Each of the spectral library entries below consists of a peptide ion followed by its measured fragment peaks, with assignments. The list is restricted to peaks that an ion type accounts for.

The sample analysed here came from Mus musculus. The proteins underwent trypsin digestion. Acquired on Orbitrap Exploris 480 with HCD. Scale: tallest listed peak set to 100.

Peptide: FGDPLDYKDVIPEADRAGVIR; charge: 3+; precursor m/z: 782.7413
175.119=19 y(1)
320.126=8 b(3)
326.173=18 internal-DPL
336.220=10 y(6)++
417.173=8 b(4)
429.251=7 y(8)++
542.296=15 y(10)++
598.847=14 y(11)++
645.288=9 b(6)
648.377=33 y(12)++
676.369=100 y(18)+++
705.887=44 y(13)++
769.937=29 y(14)++
851.473=46 y(15)++
908.980=43 y(16)++
965.522=16 y(17)++
1014.049=17 y(18)++
Confidence: 99%